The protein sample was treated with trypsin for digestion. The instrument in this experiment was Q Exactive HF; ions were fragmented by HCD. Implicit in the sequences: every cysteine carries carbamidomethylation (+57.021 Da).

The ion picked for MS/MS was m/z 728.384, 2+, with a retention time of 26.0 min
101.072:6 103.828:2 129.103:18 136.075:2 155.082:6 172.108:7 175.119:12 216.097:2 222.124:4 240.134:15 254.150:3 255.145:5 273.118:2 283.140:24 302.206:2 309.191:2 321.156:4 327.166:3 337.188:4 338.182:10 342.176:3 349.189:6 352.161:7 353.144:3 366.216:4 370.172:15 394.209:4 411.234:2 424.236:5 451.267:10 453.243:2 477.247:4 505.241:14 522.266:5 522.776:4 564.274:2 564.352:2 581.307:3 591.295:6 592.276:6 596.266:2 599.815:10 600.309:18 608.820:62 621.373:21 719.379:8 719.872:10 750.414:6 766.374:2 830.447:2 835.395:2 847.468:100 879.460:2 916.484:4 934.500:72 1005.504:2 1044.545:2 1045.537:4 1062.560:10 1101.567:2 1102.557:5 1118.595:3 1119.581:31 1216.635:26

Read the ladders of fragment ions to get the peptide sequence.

Precursor m/z 728.384 at 2+ works out to 1454.753 Da neutral mass.

For the y series, read from the C-terminus and start from water plus a proton (19.018):
y1 175.119: +156.101 = R
y2 338.182: +163.063 = Y
y3 451.267: +113.085 = L/I
y4 564.352: +113.085 = L/I
y5 621.373: +57.021 = G
y6 750.414: +129.041 = E
y7 847.468: +97.054 = P
y8 934.500: +87.032 = S
y9 1062.560: +128.060 = Q
y10 1119.581: +57.021 = G
y11 1216.635: +97.054 = P
Subtract the last y ion from the whole peptide (MH+): 239.13 = an unresolved gap

From the N-terminus, the b series, with one proton (1.007) as its origin:
b 240.134: +239.127 = an unresolved gap
b 337.188: +97.054 = P
b 394.209: +57.021 = G
b 522.266: +128.057 = Q
b 835.395: +313.129 = an unresolved gap
b 1005.504: +170.109 = a gap, perhaps A + V, or G + L/I
b 1118.595: +113.091 = L/I
From the last b ion up to MH+ less water: 319.16 = a gap, perhaps R + Y

Combined: <239.127>PGQSPEGLLYR. These steps give only the mass of each gap. L is written for L/I.

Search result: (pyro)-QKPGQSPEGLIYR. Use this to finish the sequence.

(pyro)-QK weighs 239.127, for the gap of 239.127.
The whole peptide comes to 1454.752 Da, against 1454.753 measured.

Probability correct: 99%
Annotation: y1 175.119; y2 338.182; y3 451.267; y4 564.352; y5 621.373; y6 750.414; y7 847.468; y7^2+ 424.236; y8 934.500; y9 1062.560; y10 1119.581; y11 1216.635; y11^2+ 608.820; b2 240.134; b3 337.188; b4 394.209; b5 522.266; b8 835.395; b10 1005.504; b11 1118.595; y2-17 321.156; y7-17 830.447; y8-18 916.484; y9-18 1044.545; y9-17 1045.537; y9-18^2+ 522.776; y10-17 1102.557; y11-18^2+ 599.815; y11-17^2+ 600.309; b2-18 222.124; b5-17 505.241; b6-18 591.295; b6-17 592.276; b11-17 1101.567; a3 309.191; a4 366.216; p-18^2+ 719.379; p-17^2+ 719.872; int(PG) 155.082; int(QS) 216.097; int(GQS) 273.118; int(PGQ) 283.140; int(PGQS) 370.172; int(KPGQ) 411.234; int(PGQSPE) 596.266; immonium Q 101.072; immonium Y 136.075